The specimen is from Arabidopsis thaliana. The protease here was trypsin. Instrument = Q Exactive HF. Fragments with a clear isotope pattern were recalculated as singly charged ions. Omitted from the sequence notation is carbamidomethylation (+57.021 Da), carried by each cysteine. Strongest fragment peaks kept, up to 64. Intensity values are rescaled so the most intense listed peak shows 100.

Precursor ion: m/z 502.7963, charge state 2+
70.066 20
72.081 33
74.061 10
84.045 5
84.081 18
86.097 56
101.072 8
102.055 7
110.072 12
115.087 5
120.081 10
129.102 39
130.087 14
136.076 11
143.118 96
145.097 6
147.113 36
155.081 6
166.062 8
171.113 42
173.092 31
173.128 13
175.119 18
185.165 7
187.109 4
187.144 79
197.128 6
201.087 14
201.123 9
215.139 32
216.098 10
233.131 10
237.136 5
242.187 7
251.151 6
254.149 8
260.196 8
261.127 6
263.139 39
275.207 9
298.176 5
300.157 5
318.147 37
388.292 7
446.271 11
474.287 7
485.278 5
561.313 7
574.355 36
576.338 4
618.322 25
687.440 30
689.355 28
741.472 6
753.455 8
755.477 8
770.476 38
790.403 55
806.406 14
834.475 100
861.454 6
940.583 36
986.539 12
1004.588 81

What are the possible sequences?
- GIM[Oxidation]LGELKK - very strong, 99%

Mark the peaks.
y_7 834.475, a_2 143.118, imm(L/I) 86.097, b_2 171.113, y_1-H2O 129.102, y_7-CH4SO 770.476, b_3 318.147, y_1 147.113, y_5 574.355, y_6 687.440, imm(K-NH3) 84.081, y_1-NH3 130.087, y_2 275.207, b_3-CH4SO 254.149, y_3 388.292, y_8++ 474.287, imm(E) 102.055, imm(E-H2O) 84.045, internal-LGE 300.157